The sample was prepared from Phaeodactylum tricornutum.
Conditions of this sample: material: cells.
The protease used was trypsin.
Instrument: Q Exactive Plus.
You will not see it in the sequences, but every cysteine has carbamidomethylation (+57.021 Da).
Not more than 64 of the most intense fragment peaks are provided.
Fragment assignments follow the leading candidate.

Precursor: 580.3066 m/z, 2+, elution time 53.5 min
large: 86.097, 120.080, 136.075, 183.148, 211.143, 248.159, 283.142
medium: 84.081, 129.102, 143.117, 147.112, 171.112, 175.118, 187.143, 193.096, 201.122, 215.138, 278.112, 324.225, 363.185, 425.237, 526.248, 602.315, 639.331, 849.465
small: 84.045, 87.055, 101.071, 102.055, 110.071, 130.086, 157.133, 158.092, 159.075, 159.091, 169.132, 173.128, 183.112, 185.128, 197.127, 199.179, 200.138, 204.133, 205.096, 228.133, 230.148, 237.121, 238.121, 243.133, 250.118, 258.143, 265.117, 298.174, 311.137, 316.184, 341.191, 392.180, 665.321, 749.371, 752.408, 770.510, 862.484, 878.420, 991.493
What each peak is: 147.112 (y_1 +K), 248.159 (y_2 +T), 363.185 (y_3 +D), 526.248 (y_4 +Y), 639.331 (y_5 +I), 752.408 (y_6 +I), 849.465 (y_7 +P), 425.237 (y_7++), 311.137 (b_2 +YF), 129.102 (y_1-H2O), 130.086 (y_1-NH3), 230.148 (y_2-H2O), 283.142 (a_2), 183.148 (internal PI-CO), 211.143 (internal PI), 324.225 (internal PII), 392.180 (internal IYD), 602.315 (internal PIIYD), 84.081 (imm(K-NH3)), 86.097 (imm(L/I)), 120.080 (imm(F)), 136.075 (imm(Y))
Suggested sequence: YFPIIYDTK
Estimated probability: 0.99
Other possibilities: -
Molecular formula: C58H82N10O15
Theoretical neutral mass: 1158.5961 Da
Precursor mass error: +2.2 ppm
Source protein: Uncharacterized protein (PHATRDRAFT_48338, B7G6S7)
Protein positions: 379-387
Taxon: Phaeodactylum tricornutum